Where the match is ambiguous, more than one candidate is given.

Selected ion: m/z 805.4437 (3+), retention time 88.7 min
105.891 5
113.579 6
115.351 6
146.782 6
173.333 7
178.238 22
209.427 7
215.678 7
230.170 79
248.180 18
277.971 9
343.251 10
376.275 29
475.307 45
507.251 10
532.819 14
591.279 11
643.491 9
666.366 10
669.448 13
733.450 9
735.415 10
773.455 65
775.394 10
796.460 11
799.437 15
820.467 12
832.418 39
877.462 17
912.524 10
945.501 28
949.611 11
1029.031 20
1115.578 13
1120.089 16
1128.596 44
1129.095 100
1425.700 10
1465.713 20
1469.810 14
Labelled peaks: y1 = 376.275 | y4 = 949.611 | y4^2 = 475.307 | y5^2 = 532.819 | y8 = 1469.810 | y8^2 = 735.415 | y10^2 = 820.467 | y12^2 = 912.524 | b4 = 591.279 | b6 = 775.394 | b7 = 832.418 | b8 = 945.501 | b12 = 1465.713 | prec-18^3 = 799.437 | intact tag = 230.170
Best candidate: [TMT6plex]-GSGC[Carbamidomethyl]LAGIYLEDSK[TMT6plex]EK[TMT6plex]
Estimated confidence: 90%
Modified residues: a TMT 6/10/11-plex tag on the N-terminus, carbamidomethylation on C4, a TMT 6/10/11-plex tag on K14 and a TMT 6/10/11-plex tag on K16
Elemental formula: C97[13C]12H179N22[15N]3O33S
Precursor mass error: -1.6 ppm
Share of listed intensity explained: 44%
Backbone bonds with an ion: 7 of 15
Taxon: Felis catus
Residues whose order the peaks leave open: G1-C4, L5-A6, Y9-E11, S13-E15

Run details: The material is from Felis catus. Sample details: material: kidney medulla. Proteolytic enzyme: trypsin. Instrument = Orbitrap Fusion Lumos.